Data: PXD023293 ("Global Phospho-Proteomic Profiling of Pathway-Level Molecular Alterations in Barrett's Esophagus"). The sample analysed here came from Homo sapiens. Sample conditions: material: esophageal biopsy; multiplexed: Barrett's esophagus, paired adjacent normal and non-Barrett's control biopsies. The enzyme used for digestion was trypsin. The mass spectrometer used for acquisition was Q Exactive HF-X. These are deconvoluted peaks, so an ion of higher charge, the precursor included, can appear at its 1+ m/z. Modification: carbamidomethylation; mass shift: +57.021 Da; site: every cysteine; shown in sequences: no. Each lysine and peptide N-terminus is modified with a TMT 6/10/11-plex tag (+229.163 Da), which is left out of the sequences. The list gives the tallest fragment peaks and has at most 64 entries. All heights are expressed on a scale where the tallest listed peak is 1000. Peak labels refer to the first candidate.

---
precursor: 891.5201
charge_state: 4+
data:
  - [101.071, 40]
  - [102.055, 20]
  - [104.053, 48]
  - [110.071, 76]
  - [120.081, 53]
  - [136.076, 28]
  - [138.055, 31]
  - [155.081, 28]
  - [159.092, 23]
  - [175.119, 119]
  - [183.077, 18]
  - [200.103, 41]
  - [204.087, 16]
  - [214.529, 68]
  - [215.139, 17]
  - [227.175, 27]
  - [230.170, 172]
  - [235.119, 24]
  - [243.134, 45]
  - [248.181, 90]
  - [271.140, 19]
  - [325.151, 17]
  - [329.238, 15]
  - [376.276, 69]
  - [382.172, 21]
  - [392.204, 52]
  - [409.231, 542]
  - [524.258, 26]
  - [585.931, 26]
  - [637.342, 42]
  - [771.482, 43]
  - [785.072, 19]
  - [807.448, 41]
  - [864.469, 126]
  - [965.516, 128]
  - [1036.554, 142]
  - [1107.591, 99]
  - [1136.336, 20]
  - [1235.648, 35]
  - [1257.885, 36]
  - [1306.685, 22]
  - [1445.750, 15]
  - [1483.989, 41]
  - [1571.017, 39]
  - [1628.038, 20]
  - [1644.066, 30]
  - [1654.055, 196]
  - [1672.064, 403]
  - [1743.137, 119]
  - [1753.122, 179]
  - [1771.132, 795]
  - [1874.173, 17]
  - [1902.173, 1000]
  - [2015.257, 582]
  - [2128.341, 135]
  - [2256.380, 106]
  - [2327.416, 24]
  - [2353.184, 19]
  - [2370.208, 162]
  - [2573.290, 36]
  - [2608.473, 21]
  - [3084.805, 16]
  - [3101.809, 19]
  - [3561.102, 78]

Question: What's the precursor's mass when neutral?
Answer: From (m/z − 1.00728) × 4 we get 3562.051 Da.

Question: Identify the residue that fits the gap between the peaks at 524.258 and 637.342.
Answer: The gap is 113.084, which matches leucine or isoleucine (L/I), residue mass 113.084.

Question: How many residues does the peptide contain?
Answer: Its length is 27 residues.

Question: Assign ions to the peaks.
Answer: 175.119 y1, 409.231 y3, 524.258 y4, 637.342 y5, 807.448 y7, 864.469 y8, 965.516 y9, 1036.554 y10, 1107.591 y11, 1235.648 y12, 1306.685 y13, 585.931 b4^2+, 1257.885 b5, 1483.989 b7, 1571.017 b8, 1672.064 b9, 1771.132 b10, 1902.173 b11, 2015.257 b12, 2128.341 b13, 392.204 y3-NH3, 1654.055 b9-H2O, 1753.122 b10-H2O, 1644.066 a9, 1743.137 a10, 1874.173 a11, 200.103 internal AQ, 215.139 internal LE-CO, 227.175 internal LI, 235.119 internal PH, 243.134 internal LE, 271.140 internal AQA, 101.071 imm Q, 102.055 imm E, 104.053 imm M, 110.071 imm H, 230.170 intact tag

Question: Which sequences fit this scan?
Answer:
1. KKLISPESTVMLLEAQAATGGIIDPHR (confidence 99%)

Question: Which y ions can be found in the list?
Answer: y1, y3, y4, y5, y7, y8, y9, y10, y11, y12 and y13.

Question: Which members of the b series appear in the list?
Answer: b4, b5, b7, b8, b9, b10, b11, b12 and b13.

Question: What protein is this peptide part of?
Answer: Desmoplakin (DSP, P15924), residues 2037 to 2063.

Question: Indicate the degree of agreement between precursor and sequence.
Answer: The error is -0.3 ppm relative to the theoretical m/z of 891.5204.